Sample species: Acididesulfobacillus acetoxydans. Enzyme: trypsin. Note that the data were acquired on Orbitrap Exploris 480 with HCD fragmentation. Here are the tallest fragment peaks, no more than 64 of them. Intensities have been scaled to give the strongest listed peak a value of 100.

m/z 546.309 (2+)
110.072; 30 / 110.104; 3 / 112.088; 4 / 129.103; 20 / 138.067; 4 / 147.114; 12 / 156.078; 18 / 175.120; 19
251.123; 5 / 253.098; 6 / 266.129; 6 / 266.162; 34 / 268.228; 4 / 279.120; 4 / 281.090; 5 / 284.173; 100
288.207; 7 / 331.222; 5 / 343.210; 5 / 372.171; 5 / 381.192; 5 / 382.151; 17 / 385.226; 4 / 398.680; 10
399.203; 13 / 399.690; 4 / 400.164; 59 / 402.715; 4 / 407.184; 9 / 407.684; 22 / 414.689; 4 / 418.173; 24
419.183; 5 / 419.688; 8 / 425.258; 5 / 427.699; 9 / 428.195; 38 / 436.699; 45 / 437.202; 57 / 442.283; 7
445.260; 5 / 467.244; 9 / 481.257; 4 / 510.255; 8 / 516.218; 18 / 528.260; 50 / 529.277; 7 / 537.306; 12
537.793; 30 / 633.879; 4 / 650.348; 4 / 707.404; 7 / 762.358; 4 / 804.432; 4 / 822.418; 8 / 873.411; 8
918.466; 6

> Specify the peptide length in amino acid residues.
The peptide is 10 residues long.

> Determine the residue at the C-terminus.
Arginine, written R.

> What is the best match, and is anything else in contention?
LRDGHAPGIR, near certain

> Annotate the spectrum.
110.072 -> imm H | 112.088 -> imm R-NH3 | 175.120 -> y1 | 288.207 -> y2 | 385.226 -> b3 | 402.715 -> b8²⁺ | 425.258 -> y4-NH3 | 442.283 -> y4 | 481.257 -> y9-NH3²⁺ | 537.306 -> p-H2O²⁺ | 537.793 -> p-NH3²⁺ | 650.348 -> b6 | 707.404 -> y7 | 804.432 -> b8

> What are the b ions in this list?
b3, b6 and b8.

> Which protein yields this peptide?
Adenine deaminase (ade, A0A8S0WR00), residues 214 to 223.

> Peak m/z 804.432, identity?
m/z 804.432 is labelled b8, which refers to the first 8 residues (LRDGHAPG), charge 1+.

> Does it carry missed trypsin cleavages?
Cleavage did not occur after R2; the total is 1.